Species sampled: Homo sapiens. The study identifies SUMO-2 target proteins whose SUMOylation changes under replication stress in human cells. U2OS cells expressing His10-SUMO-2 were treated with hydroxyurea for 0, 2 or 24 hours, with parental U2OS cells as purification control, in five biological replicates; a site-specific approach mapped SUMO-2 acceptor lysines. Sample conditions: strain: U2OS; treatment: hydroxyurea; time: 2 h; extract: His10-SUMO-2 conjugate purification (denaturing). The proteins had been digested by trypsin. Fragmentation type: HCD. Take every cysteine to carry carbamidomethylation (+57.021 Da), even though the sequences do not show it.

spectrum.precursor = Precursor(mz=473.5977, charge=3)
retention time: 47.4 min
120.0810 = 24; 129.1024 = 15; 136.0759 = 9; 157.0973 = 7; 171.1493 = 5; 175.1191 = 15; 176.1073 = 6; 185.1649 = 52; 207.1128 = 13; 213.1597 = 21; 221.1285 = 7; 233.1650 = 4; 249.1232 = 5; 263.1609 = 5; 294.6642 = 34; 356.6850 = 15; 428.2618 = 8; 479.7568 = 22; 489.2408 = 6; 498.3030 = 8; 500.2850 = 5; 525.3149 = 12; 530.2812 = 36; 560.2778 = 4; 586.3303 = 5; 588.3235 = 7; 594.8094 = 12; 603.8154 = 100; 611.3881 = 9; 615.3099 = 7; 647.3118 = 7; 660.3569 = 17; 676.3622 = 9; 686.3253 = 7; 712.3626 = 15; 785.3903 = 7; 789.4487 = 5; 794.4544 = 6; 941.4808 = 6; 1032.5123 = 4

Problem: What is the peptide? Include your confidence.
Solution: {"VLFTGVVDARGER": "firm"}

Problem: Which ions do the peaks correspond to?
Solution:
- 120.0810: imm F
- 129.1024: int. GV-CO
- 157.0973: int. GV
- 175.1191: y1
- 185.1649: a2
- 213.1597: b2
- 221.1285: int. FT-CO
- 249.1232: int. FT
- 294.6642: y5++
- 479.7568: y9++
- 500.2850: b5-H2O
- 530.2812: y10++
- 588.3235: y5
- 594.8094: y11-H2O++
- 603.8154: y11++
- 660.3569: y12++
- 686.3253: y6-NH3
- 785.3903: y7-NH3
- 941.4808: y9-NH3

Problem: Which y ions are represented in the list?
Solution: y1, y5, y9, y10, y11 and y12.

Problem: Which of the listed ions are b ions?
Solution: b2.

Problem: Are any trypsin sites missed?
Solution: After R10; 1 in total.